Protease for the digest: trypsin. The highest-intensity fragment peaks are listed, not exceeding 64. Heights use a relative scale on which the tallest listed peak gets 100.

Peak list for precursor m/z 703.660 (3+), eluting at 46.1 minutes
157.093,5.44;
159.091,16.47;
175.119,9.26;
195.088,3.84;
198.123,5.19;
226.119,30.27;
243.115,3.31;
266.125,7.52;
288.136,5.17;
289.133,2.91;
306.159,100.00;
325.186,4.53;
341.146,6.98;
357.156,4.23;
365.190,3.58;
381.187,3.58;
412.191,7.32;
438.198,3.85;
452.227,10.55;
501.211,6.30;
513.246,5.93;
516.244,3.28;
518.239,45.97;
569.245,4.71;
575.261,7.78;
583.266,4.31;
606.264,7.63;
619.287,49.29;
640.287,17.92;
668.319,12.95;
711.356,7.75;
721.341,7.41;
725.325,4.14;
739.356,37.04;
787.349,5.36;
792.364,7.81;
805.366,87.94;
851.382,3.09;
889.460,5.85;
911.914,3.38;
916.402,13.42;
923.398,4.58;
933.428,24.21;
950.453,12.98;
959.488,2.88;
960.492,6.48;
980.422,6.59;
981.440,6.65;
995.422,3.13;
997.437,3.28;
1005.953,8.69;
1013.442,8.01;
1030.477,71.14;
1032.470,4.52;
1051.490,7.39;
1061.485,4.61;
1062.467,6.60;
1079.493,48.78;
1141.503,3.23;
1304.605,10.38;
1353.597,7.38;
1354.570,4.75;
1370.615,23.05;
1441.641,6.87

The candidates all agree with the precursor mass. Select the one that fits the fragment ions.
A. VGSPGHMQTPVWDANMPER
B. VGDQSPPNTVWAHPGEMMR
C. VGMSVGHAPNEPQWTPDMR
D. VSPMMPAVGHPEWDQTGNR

Best fit: C
Matched ions (b and y): 2 for A, 2 for B, 15 for C and 1 for D.

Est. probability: 0.99
Annotated peaks: 306.159 -> y2; 805.366 -> y6; 1030.477 -> y8; 619.287 -> y5; 1079.493 -> b11; 518.239 -> y4; 739.356 -> b8; 226.119 -> internal-PQ; 933.428 -> y7; 1370.615 -> y11; 159.091 -> imm(W); 916.402 -> y7-NH3; 950.453 -> b10; 668.319 -> b7; 1304.605 -> b13; 175.119 -> y1; 1013.442 -> y8-NH3; 711.356 -> a8; 266.125 -> internal-GHA; 1353.597 -> y11-NH3; 341.146 -> internal-PNE; 1441.641 -> y12; 1062.467 -> b11-NH3; 501.211 -> y4-NH3; 513.246 -> b6-H2O; 787.349 -> y6-H2O; 198.123 -> internal-PQ-CO; 288.136 -> b3; 1061.485 -> b11-H2O; 357.156 -> b4-H2O; 725.325 -> internal-PQWTPD; 438.198 -> internal-PNEP; 195.088 -> internal-GH; 365.190 -> internal-VGHA; 381.187 -> internal-SVGH; 1141.503 -> y9-H2O; 289.133 -> y2-NH3